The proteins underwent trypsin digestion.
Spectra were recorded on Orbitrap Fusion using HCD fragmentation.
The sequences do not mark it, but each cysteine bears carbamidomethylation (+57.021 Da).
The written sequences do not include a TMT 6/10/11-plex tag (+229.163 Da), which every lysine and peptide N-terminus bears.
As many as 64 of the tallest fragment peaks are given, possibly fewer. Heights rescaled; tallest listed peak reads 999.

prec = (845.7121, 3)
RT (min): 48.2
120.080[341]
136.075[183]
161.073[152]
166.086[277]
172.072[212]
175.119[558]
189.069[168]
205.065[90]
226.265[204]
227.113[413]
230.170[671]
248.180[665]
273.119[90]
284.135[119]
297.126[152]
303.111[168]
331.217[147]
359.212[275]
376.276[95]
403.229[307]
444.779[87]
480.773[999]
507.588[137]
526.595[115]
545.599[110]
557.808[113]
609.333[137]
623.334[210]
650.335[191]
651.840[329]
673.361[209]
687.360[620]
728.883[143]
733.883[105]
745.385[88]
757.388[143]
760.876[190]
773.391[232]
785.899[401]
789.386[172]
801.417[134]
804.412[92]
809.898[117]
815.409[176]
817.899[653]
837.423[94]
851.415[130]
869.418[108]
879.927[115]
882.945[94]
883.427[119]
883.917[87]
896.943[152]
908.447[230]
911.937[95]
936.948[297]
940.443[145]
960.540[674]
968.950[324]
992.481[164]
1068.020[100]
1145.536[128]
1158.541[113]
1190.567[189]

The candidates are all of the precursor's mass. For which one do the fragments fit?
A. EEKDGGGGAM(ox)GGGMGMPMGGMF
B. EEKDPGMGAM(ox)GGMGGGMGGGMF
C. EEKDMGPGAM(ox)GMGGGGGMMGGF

B; EEKDPGMGAM(ox)GGMGGGMGGGMF. The b and y ions that match come to 8 for A, 16 for B and 13 for C.

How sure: 98%
Ion assignments:
- y1, 166.086
- y2, 297.126
- b1, 359.212
- b4, 960.540
- b4++, 480.773
- b6++, 557.808
- b7++, 623.334
- b8++, 651.840
- b9++, 687.360
- b10++, 760.876
- b11++, 789.386
- b12++, 817.899
- b13++, 883.427
- b14++, 911.937
- b15++, 940.443
- b16++, 968.950
- a1, 331.217
- internal GM-CO, 161.073
- internal GGG, 172.072
- internal GM, 189.069
- internal M(ox)G, 205.065
- internal GGMG, 303.111
- immonium F, 120.080
- whole tag, 230.170